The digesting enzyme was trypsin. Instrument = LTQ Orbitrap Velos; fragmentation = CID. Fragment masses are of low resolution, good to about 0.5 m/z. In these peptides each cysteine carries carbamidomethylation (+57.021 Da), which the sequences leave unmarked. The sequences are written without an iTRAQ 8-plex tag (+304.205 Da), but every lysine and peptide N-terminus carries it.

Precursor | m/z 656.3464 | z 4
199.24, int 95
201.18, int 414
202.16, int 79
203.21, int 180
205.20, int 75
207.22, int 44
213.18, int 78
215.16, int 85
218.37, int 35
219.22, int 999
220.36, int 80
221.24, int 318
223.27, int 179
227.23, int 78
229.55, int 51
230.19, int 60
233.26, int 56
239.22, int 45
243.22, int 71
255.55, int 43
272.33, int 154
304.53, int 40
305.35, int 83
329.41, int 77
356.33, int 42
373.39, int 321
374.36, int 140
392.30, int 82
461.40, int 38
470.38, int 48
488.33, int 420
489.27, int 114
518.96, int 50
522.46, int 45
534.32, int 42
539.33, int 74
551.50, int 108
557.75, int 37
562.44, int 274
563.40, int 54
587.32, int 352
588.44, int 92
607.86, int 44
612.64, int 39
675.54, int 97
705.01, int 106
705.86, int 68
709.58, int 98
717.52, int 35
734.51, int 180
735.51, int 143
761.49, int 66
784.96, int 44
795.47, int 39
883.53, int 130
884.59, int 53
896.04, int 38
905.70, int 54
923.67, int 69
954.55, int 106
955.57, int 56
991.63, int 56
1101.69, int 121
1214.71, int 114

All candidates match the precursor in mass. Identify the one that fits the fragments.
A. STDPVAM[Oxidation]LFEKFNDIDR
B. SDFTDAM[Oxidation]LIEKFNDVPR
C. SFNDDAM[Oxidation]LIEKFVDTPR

Option C. The b and y ion matches total 5 for A, 5 for B and 14 for C.

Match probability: 0.99
Assignments: 272.33 is y2 | 356.33 is y3-NH3 | 373.39 is y3 | 392.30 is b1 | 488.33 is y4 | 489.27 is y4 13C | 539.33 is b2 | 587.32 is y5 | 588.44 is y5 13C | 607.86 is b8^2 | 705.01 is y9^2 | 717.52 is y6-NH3 | 734.51 is y6 | 761.49 is y10^2 | 883.53 is b5 | 884.59 is b5 13C | 954.55 is b6 | 955.57 is b6 13C | 1101.69 is b7 | 1214.71 is b8